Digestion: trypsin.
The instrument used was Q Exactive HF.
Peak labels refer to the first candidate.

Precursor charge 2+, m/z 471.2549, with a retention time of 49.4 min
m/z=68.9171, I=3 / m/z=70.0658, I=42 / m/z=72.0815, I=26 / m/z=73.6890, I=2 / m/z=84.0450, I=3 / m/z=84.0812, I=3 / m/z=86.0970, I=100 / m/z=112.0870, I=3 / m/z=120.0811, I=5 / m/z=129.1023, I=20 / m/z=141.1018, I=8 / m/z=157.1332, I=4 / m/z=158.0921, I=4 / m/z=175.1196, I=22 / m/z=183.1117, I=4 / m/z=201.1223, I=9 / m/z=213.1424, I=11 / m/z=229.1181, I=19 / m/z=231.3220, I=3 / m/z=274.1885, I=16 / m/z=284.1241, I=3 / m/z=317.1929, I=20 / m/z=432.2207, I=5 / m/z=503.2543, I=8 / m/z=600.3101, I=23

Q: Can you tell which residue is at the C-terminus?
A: Arginine, R.

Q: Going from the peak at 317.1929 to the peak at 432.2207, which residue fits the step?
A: Here the gap is 115.0278, a match for aspartate (D) with its residue mass of 115.0269.

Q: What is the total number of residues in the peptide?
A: Residues: 9.

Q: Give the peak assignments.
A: 175.1196 -> y(1) +R, 317.1929 -> y(3) +AA, 432.2207 -> y(4) +D, 503.2543 -> y(5) +A, 600.3101 -> y(6) +P, 229.1181 -> b(2) +LD, 158.0921 -> y(1)-NH3, 201.1223 -> a(2), 284.1241 -> internal-PAD, 70.0658 -> imm. P, 86.0970 -> imm. L/I, 112.0870 -> imm. R-NH3

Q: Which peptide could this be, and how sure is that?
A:
1) LDLPADAAR (confidence 0.99)

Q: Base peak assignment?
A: The peak at m/z 86.0970 is assigned to imm. L/I, which represents the immonium ion of leucine or isoleucine.

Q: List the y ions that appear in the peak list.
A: y1, y3, y4, y5 and y6.

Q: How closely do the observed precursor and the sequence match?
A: m/z calculated: 471.2562. Resulting error: -2.7 ppm.

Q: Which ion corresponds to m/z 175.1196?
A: The ion y(1) gives the peak at m/z 175.1196; it corresponds to the last residue (R), charge 1+.